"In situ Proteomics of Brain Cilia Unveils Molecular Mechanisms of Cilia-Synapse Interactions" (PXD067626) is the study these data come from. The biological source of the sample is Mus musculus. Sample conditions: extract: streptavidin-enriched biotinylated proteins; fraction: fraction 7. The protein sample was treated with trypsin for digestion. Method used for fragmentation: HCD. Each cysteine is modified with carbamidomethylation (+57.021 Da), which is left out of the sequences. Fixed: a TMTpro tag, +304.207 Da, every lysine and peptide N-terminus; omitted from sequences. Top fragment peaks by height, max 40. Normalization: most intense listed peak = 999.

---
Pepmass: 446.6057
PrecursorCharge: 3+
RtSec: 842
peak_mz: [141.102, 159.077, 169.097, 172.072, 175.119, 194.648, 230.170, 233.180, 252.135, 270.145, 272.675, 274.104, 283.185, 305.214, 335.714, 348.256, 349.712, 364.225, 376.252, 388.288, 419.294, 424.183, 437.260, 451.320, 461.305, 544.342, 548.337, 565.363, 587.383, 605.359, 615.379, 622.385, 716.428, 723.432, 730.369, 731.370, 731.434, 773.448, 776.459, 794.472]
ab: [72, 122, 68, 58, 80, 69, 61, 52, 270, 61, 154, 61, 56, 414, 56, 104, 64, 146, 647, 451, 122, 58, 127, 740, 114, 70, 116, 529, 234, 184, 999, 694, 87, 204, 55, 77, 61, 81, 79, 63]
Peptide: AAPATGNK
Estimated confidence: very strong, 99%
Calculated mass: 1336.7960 Da
Bond coverage: 6 of 7
Residues the ladder does not order: A2-P3
Assignments: int(AP-CO) at 141.102 | int(TG) at 159.077 | int(AP) at 169.097 | int(GN) at 172.072 | int(PAT-H2O) at 252.135 | int(PAT) at 270.145 | y2++ at 283.185 | intact tag at 305.214 | a1 at 348.256 | b1 at 376.252 | a2 at 419.294 | y6-H2O++ at 437.260 | y1 at 451.320 | b3 at 544.342 | y2-NH3 at 548.337 | y2 at 565.363 | a4 at 587.383 | y3-NH3 at 605.359 | b4 at 615.379 | y3 at 622.385 | b5 at 716.428 | y4 at 723.432 | b6 at 773.448 | y5-H2O at 776.459 | y5 at 794.472